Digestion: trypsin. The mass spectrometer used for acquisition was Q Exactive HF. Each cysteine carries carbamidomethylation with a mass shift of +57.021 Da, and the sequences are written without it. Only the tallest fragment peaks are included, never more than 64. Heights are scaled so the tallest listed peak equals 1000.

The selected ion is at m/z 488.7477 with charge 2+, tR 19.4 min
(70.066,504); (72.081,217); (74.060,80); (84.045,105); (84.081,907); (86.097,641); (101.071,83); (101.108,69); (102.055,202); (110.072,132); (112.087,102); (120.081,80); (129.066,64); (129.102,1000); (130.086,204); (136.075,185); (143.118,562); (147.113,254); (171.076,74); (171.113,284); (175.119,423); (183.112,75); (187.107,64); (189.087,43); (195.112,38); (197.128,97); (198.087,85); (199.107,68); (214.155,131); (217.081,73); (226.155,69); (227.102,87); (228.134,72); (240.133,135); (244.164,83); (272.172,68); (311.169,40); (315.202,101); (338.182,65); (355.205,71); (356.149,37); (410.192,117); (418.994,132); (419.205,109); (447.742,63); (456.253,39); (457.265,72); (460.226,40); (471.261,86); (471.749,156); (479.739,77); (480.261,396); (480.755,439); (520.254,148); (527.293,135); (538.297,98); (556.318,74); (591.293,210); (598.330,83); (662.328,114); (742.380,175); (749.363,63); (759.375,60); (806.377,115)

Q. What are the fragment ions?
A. [(86.097, "imm. L/I"), (143.118, "a2"), (70.066, "imm. P"), (175.119, "y1"), (171.113, "b2"), (591.293, "y5"), (742.380, "y8-CH4SO"), (520.254, "y4"), (527.293, "y5-CH4SO"), (806.377, "y8"), (662.328, "y6"), (419.205, "y3"), (112.087, "imm. R-NH3"), (598.330, "y6-CH4SO"), (74.060, "imm. T"), (479.739, "p-H2O^2"), (228.134, "b3"), (749.363, "y7"), (456.253, "y4-CH4SO")]

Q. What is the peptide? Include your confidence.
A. {"GLGSAATPM(ox)R": "99%"}

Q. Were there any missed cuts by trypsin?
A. There are none.

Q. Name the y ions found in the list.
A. y1, y3, y4, y5, y6, y7 and y8.